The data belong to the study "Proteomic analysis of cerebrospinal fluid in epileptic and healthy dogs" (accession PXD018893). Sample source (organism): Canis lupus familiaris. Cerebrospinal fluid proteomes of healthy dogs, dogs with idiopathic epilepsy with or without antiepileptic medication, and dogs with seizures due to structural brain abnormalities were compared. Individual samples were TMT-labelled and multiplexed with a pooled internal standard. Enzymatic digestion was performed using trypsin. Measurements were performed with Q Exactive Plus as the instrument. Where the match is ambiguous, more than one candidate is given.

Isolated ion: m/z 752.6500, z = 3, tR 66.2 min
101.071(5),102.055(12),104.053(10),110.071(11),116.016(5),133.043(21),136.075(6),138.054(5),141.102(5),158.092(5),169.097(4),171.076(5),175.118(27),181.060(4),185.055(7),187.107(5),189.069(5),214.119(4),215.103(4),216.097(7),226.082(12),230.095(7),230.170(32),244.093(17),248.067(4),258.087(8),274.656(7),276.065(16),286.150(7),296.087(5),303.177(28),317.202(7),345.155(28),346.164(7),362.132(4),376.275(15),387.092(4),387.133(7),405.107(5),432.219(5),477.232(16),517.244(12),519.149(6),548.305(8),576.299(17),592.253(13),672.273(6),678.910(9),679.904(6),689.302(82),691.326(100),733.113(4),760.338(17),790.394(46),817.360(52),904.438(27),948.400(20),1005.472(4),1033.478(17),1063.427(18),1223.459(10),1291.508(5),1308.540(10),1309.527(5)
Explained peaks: 101.071 [immonium Q], 102.055 [immonium E], 104.053 [immonium M], 133.043 [immonium C(cam)], 141.102 [internal AP-CO], 158.092 [y1-NH3], 169.097 [internal AP], 175.118 [y1], 187.107 [internal VD-CO], 189.069 [internal MG], 214.119 [internal VN], 215.103 [internal VD], 216.097 [internal NE-CO], 226.082 [internal NE-H2O], 230.170 [whole tag], 244.093 [internal NE], 248.067 [internal C[Carbamidomethyl]D-CO], 276.065 [internal C[Carbamidomethyl]D], 286.150 [y2-NH3], 303.177 [y2], 317.202 [b1], 345.155 [y5 2+], 387.133 [internal PC[Carbamidomethyl]E], 405.107 [internal EC[Carbamidomethyl]D], 432.219 [y3], 477.232 [b2], 519.149 [internal NEC[Carbamidomethyl]D], 548.305 [a3], 576.299 [b3], 592.253 [y4], 672.273 [y5-NH3], 689.302 [y5], 691.326 [b4], 760.338 [y6], 790.394 [b5], 817.360 [y7], 904.438 [b6], 948.400 [y8], 1033.478 [b7], 1063.427 [y9], 1223.459 [y10], 1291.508 [b9-NH3], 1308.540 [b9]
Suggested sequence: [TMT6plex]-SC[Carbamidomethyl]VDVNEC[Carbamidomethyl]DMGAPC[Carbamidomethyl]EQR
Posterior probability: 99%
Mods: a TMT 6/10/11-plex tag on the N-terminus, carbamidomethylation on C2, carbamidomethylation on C8 and carbamidomethylation on C14 | Molecular formula: C84[13C]4H143N26[15N]O34S4 | Monoisotopic mass: 2254.9278 Da | Error: +0.2 ppm | Protein: EGF-containing fibulin-like extracellular matrix protein 2 (EFEMP2, A0A8C0NH28) | Precursor neutral mass: 2254.928 Da | Stretches of unproven order: none